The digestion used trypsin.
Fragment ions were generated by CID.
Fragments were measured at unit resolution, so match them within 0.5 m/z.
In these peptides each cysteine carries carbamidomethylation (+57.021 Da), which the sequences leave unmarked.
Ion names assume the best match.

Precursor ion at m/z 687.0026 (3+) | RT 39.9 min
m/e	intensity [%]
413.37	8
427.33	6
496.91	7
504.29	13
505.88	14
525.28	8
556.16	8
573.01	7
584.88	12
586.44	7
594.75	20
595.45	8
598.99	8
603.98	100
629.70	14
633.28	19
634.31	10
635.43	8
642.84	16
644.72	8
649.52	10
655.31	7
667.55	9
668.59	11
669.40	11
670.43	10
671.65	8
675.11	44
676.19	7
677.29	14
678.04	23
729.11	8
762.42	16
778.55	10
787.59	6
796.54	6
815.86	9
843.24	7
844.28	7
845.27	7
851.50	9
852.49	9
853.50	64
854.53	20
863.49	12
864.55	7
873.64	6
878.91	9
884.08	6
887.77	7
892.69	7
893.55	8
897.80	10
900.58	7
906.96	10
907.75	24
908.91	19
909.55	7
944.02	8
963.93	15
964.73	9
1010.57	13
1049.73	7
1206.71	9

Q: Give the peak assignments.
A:
y4	504.29
b10^2	525.28
b11^2	598.99
y10^2	603.98
y5	633.28
y5 M+1	634.31
b12^2 or y17^3	649.52
y6	762.42
b14^2	778.55
b15^2	843.24
b8	853.50
b8 M+1	854.53
y7	863.49
y15^2	873.64
b16^2	893.55
y8	1010.57
b10	1049.73
y10	1206.71

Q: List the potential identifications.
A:
1. LEAMTHGIPVFTEEETVR [high, 99%]